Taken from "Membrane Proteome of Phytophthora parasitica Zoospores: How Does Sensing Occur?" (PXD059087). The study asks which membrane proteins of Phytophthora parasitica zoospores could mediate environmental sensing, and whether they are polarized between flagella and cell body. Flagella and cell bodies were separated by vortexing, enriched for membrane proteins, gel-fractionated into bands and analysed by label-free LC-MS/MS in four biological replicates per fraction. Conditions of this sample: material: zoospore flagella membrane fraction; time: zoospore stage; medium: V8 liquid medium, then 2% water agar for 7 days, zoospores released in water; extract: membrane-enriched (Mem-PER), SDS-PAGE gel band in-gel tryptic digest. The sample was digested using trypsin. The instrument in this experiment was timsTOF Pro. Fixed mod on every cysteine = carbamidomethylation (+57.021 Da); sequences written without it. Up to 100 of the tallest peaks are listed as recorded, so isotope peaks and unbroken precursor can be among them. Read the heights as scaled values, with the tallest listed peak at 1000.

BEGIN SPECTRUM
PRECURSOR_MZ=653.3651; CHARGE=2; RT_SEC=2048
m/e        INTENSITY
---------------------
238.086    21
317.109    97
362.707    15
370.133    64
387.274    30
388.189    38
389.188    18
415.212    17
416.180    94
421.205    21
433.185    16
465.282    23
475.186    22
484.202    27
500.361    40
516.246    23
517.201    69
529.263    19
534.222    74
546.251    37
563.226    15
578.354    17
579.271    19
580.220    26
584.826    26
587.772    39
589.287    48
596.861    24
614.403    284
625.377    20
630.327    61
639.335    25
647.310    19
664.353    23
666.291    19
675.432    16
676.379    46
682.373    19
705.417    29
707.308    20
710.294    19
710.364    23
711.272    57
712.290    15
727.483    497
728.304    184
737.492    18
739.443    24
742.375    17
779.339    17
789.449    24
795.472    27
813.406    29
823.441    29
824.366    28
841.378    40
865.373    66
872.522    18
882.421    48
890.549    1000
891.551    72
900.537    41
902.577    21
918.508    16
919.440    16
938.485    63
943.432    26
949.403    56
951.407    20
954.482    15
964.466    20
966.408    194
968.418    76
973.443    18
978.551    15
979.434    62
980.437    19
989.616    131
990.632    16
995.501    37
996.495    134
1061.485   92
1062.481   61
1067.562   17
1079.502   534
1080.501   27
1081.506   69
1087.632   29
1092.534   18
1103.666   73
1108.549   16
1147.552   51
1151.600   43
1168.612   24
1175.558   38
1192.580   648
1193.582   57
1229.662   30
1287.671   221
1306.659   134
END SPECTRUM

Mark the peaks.
ion	m/z
y3	387.274
y4	500.361
y5	614.403
y6	727.483
y7	890.549
y8	989.616
y9	1103.666
b3	317.109
b4	416.180
b8	919.440
y7 isotope	891.551

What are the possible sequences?
SDNVYLNLLVR
Confidence: very strong

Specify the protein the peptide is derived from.
60S ribosomal protein L18-2 (AM587_10009808, A0A0W8BXI1), residues 65 to 75; it is shared, with other genes numbering 1.

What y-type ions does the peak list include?
y3, y4, y5, y6, y7, y8 and y9.

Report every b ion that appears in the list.
b3, b4 and b8.